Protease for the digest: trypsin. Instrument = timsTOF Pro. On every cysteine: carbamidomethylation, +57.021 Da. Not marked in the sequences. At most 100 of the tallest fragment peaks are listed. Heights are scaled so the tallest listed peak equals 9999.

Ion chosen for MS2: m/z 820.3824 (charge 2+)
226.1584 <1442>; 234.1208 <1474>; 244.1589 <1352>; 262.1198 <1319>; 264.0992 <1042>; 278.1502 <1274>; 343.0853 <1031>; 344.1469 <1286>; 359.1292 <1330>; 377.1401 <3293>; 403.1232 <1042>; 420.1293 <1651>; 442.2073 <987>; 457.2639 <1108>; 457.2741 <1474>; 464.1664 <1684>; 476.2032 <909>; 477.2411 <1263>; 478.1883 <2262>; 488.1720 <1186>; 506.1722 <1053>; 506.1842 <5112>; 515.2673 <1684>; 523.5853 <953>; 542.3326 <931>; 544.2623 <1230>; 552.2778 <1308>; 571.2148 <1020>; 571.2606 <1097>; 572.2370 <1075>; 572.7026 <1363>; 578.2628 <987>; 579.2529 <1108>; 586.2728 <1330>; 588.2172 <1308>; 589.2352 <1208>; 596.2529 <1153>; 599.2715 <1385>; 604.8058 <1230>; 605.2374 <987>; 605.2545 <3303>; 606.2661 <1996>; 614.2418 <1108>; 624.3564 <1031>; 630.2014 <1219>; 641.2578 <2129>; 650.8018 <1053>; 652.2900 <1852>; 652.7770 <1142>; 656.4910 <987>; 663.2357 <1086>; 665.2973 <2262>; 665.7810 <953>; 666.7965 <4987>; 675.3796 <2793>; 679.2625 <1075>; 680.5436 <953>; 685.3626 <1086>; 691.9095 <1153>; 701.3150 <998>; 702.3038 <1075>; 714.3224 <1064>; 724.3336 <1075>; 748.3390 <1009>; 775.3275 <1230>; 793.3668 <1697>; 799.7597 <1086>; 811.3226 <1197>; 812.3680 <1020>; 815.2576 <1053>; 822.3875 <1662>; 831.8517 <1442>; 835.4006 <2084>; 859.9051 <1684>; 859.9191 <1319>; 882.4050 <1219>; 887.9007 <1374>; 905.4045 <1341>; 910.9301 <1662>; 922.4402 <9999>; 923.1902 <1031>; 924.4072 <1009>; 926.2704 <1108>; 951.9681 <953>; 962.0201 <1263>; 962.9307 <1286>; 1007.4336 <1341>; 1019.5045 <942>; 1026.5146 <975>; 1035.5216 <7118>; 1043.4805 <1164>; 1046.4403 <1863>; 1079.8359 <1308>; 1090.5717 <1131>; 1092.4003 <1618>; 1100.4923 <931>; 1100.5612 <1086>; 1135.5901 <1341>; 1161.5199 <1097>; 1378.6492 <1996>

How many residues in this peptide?
14 residues.

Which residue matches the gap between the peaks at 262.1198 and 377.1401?
The match is aspartate (D): gap 115.0203, residue mass 115.0269.

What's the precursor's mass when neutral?
1638.750 Da, from (m/z − 1.00728) × 2.

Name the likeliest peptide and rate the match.
NFDEVISCFANVPK
Confidence: 99%
Runners-up: none

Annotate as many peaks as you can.
234.1208 = a2, 262.1198 = b2, 359.1292 = b3-H2O, 377.1401 = b3, 457.2741 = y4, 478.1883 = a4, 488.1720 = b4-H2O, 506.1842 = b4, 588.2172 = b5-NH3, 605.2545 = b5, 675.3796 = y6, 701.3150 = b6-NH3, 835.4006 = y7, 905.4045 = y8-NH3, 922.4402 = y8, 1035.5216 = y9, 1378.6492 = y12

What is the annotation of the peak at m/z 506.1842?
The peak at m/z 506.1842 comes from b4, that is, the first 4 residues (NFDE), charge 1+.